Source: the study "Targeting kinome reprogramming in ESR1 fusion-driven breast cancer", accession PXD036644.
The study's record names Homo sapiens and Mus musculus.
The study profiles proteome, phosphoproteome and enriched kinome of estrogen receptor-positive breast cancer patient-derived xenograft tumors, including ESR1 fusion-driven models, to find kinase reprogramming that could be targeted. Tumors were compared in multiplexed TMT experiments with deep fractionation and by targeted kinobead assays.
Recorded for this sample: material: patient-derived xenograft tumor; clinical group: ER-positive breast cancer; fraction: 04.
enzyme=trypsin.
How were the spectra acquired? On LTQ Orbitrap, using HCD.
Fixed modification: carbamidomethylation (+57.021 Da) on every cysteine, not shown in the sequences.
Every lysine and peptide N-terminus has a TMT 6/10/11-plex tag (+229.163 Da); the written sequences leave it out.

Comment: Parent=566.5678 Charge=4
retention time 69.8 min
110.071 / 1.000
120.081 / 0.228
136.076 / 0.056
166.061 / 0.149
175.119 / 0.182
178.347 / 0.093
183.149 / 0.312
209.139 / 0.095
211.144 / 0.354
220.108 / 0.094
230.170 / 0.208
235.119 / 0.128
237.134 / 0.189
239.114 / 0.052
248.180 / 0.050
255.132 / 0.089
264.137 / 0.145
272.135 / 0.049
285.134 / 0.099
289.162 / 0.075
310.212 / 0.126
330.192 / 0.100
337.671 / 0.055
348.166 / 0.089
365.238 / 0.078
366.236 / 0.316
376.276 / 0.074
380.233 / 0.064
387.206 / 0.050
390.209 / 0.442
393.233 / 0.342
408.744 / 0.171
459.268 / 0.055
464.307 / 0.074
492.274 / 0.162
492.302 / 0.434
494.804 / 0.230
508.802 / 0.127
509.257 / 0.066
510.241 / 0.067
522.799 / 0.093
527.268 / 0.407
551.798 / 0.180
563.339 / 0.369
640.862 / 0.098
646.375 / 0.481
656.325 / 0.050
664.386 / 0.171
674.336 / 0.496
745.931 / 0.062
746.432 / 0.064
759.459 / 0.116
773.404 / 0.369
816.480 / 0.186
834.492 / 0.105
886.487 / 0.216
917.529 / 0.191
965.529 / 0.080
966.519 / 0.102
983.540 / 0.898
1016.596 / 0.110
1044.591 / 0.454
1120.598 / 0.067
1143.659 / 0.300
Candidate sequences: not identified